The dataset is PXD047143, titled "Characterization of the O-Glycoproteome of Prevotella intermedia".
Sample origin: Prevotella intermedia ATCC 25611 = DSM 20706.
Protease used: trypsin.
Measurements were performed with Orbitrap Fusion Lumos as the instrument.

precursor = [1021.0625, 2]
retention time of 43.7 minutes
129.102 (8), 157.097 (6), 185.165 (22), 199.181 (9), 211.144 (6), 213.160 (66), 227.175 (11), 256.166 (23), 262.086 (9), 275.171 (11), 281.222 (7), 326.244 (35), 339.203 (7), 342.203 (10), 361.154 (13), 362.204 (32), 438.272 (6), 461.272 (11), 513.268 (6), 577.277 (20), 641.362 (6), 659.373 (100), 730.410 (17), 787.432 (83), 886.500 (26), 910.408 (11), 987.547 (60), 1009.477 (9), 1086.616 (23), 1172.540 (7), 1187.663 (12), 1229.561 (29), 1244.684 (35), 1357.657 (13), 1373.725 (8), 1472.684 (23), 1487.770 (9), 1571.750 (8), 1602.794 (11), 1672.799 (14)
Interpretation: VLLLDNEGTVTVGAPTVSGAK (confident, 99%)
Formula: C89H153N23O31
Theoretical neutral mass: 2040.1103 Da
Mass error: +0.1 ppm
Matched intensity: 74%
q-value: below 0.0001
From protein: Large ribosomal subunit protein bL21 (rplU, A0A0T7ANU1)
Matched peaks:
mz,ion
659.373,y7
787.432,y9
213.160,b2
987.547,y11
1244.684,y14
326.244,b3
362.204,y4
886.500,y10
1086.616,y12
185.165,a2
730.410,y8
1187.663,y13
227.175,LL internal
275.171,y3
461.272,y5
1602.794,y17
342.203,LLD internal
1487.770,y16
199.181,LL-CO internal
129.102,y1-H2O
1373.725,y15
641.362,y7-H2O
513.268,PTVSGA internal
Probable co-eluting peptide: GVVITVDKGYVFADAEAMR (2+), giving b2 157.097, b3 256.166, y5 577.277, y8 910.408, y9 1009.477, y10 1172.540, y11 1229.561, y12 1357.657, y13 1472.684, y14 1571.750, y15 1672.799